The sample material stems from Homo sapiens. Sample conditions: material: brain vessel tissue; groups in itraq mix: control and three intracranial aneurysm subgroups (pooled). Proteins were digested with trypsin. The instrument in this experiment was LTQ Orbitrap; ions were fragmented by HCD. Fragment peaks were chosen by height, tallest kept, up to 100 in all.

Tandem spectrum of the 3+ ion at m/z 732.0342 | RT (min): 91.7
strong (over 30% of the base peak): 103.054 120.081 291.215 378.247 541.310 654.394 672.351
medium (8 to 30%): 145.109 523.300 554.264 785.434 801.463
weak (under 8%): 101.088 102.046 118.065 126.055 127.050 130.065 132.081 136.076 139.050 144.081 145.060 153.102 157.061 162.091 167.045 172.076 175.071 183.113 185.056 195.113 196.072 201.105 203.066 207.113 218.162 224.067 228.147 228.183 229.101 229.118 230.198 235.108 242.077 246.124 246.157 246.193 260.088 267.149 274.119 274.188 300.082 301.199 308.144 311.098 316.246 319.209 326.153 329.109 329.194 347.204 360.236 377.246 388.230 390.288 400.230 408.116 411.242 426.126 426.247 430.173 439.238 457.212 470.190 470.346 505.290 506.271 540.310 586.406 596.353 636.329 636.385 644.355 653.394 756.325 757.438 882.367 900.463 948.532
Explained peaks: 291.215 = y1 +K[+144.1021], 378.247 = y2 +S, 654.394 = y4 +LY, 801.463 = y5 +F, 948.532 = y6 +F, 246.157 = b1 +[+144.1021]-T, 347.204 = b2 +T, 541.310 = b4 +PP, 672.351 = b5 +M, 785.434 = b6 +L, 900.463 = b7 +D, 274.188 = y1-NH3, 360.236 = y2-H2O, 636.385 = y4-H2O, 329.194 = b2-H2O, 426.247 = b3-H2O, 523.300 = b4-H2O, 218.162 = a1, 319.209 = a2, 644.355 = a5, 757.438 = a6, 127.050 = GS-H2O internal, 145.060 = GS internal, 175.071 = DS-CO internal, 185.056 = DS-H2O internal, 195.113 = PP internal, 201.105 = PM-CO internal, 203.066 = DS internal, 207.113 = SF-CO internal, 229.101 = PM internal, 229.118 = LD internal, 235.108 = SF internal, 242.077 = SDG-H2O internal, 260.088 = SDG internal, 326.153 = PPM internal, 439.238 = PPML internal, 457.212 = PMLD internal, 554.264 = PPMLD internal, 120.081 = immonium F, 136.076 = immonium Y, 145.109 = tag ion
Proposed peptide: [+144.1021]-TTPPMLDSDGSFFLYSK[+144.1021] (confidence 99%)
Mods: an iTRAQ 4-plex tag on the N-terminus and an iTRAQ 4-plex tag on K17
Molecular formula: C95[13C]6H152N20[15N]2O30S
Calculated monoisotopic mass: 2193.0907 Da
Neutral mass: 2193.081 Da